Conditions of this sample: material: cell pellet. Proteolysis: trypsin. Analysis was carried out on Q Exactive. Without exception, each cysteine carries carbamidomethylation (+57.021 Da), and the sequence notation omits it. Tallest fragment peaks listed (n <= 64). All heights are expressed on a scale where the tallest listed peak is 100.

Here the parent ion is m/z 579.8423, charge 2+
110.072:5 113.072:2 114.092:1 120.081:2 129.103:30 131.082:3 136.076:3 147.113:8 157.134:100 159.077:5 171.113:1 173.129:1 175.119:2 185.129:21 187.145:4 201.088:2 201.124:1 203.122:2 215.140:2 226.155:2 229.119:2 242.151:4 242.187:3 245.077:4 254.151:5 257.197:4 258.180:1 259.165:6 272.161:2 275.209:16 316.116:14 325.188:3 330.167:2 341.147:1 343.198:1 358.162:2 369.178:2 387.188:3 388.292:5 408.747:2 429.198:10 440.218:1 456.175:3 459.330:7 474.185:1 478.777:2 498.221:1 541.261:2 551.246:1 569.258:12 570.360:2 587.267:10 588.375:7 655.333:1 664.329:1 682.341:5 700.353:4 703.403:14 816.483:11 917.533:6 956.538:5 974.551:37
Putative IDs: {"AIGTLDEAIKK": "less likely", "AIGTLDEALKK": "less likely", "AIGTIDEAIKK": "less likely", "AIGTIDEALKK": "less likely"}
Measured neutral mass: 1157.670 Da
Assignments (first sequence):
147.113 y1
275.209 y2
388.292 y3
459.330 y4
588.375 y5
703.403 y6
816.483 y7
408.747 y7++
917.533 y8
974.551 y9
185.129 b2
242.151 b3
343.198 b4
700.353 b7
129.103 y1-H2O
257.197 y2-H2O
258.180 y2-NH3
570.360 y5-H2O
956.538 y9-H2O
478.777 y9-H2O++
325.188 b4-H2O
682.341 b7-H2O
157.134 a2
131.082 internal GT-CO
159.077 internal GT
171.113 internal IG
187.145 internal TL-CO
201.088 internal EA
201.124 internal LD-CO
215.140 internal TL
229.119 internal LD
242.187 internal IK
245.077 internal DE
254.151 internal IGT-H2O
272.161 internal IGT
316.116 internal DEA
330.167 internal TLD
358.162 internal LDE
387.188 internal GTLD
429.198 internal LDEA